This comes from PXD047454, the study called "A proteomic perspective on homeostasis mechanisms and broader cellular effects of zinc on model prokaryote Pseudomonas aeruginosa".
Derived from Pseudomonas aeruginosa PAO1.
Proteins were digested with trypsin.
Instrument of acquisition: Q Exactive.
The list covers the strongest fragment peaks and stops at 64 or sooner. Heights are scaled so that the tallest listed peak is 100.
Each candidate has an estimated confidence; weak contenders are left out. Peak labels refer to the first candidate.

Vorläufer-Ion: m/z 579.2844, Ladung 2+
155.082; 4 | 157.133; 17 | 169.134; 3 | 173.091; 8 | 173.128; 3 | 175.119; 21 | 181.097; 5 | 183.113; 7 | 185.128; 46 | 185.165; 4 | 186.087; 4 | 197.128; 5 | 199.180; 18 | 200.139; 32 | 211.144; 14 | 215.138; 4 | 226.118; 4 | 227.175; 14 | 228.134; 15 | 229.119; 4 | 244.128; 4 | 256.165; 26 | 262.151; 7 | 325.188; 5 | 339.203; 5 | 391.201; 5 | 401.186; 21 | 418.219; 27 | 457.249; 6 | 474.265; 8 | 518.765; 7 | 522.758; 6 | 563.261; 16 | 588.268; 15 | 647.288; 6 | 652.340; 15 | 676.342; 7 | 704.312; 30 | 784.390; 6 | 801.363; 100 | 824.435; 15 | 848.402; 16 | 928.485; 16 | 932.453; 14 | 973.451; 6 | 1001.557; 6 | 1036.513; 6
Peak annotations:
ion	m/z
PG internal	155.082
a2	157.133
AT internal	173.091
y1	175.119
b2	185.128
AAT-H2O internal	226.118
AAT internal	244.128
b3	256.165
b4-H2O	339.203
y8²⁺	401.186
y3	418.219
y6	647.288
y7	704.312
y8	801.363
y10	973.451
Best hit: LAATPGGGDWGR - high
Modifications: none; Molecular formula: C50H76N16O16; Monoisotopic mass: 1156.5625 Da; Intensity explained: 51%; Bond coverage: 7 of 11; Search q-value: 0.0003; Species: Pseudomonas aeruginosa; Residues whose order the peaks leave open: L1-A2, G7-D9, W10-G11